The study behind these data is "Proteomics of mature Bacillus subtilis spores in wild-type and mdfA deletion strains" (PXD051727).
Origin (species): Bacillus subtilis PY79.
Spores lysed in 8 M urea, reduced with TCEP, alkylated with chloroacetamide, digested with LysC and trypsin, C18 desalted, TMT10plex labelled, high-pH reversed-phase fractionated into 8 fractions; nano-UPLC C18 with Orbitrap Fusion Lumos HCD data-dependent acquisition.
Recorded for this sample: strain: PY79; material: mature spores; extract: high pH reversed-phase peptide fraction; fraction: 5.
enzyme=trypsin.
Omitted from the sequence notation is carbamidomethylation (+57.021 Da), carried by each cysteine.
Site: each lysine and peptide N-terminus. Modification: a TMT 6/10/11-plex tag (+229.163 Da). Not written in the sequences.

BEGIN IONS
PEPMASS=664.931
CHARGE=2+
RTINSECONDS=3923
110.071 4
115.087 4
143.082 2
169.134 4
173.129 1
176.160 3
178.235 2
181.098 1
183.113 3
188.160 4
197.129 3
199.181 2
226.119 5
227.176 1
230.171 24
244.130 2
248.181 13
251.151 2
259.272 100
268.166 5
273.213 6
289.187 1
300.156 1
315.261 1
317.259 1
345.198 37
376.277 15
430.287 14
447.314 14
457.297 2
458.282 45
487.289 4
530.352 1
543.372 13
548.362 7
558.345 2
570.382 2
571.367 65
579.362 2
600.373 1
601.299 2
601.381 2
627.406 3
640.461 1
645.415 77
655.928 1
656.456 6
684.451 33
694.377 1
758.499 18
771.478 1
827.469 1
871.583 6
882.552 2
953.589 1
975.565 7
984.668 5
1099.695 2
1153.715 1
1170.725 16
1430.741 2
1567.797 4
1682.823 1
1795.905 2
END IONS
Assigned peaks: 376.277 -> y1; 447.314 -> y2; 548.362 -> y3; 645.415 -> y4; 758.499 -> y5; 871.583 -> y6; 984.668 -> y7; 345.198 -> b1; 458.282 -> b2; 571.367 -> b3; 684.451 -> b4; 882.552 -> b6; 953.589 -> b7; 530.352 -> y3-18; 627.406 -> y4-18; 430.287 -> a2; 543.372 -> a3; 656.456 -> a4; 655.928 -> parent-18^2; 199.181 -> internal LL-28; 227.176 -> internal LL; 230.171 -> whole tag
Candidate: DLLLPTAK
Match confidence: 0.99
Modifications: only the fixed ones
Elemental formula: C56[13C]8H111N11[15N]2O16
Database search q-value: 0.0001
Taxon: Bacillus subtilis
Residues the ladder does not order: none